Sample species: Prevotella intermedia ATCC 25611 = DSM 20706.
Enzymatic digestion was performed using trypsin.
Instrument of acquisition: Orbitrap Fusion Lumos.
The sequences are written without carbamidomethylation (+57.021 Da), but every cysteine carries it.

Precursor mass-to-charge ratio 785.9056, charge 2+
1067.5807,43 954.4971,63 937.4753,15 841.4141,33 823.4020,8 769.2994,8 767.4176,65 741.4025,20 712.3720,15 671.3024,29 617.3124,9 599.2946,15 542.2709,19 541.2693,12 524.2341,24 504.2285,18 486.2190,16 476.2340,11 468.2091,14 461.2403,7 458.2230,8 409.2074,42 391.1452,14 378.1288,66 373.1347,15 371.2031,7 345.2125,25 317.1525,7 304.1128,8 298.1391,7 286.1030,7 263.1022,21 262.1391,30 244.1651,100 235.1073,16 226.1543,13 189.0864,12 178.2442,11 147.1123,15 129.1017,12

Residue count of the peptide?
14 residues long.

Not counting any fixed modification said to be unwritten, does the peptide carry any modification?
The answer is no.

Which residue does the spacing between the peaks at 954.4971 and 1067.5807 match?
The separation is 113.0836, consistent with leucine or isoleucine (L/I) at residue mass 113.0841.

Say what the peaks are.
147.11: y(1)+ | 371.20: y(3)+ | 712.37: y(6)+ | 841.41: y(7)+ | 954.50: y(8)+ | 1067.58: y(9)+ | 189.09: b(2)+ | 304.11: b(3)+ | 391.15: b(4)+ | 504.23: b(5)+ | 617.31: b(6)+ | 129.10: y(1)-H2O+ | 823.40: y(7)-H2O+ | 937.48: y(8)-NH3+ | 286.10: b(3)-H2O+ | 373.13: b(4)-H2O+ | 486.22: b(5)-H2O+ | 476.23: a(5)+

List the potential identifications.
TSDSLIIELNNHSK
Match confidence: 0.99
Other candidates: n/a

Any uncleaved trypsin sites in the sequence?
It has none.

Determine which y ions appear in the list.
y1, y3, y6, y7, y8 and y9.

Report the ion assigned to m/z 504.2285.
m/z 504.2285 is assigned as b(5)+, that is, the first 5 residues (TSDSL), charge 1+.

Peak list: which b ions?
b2, b3, b4, b5 and b6.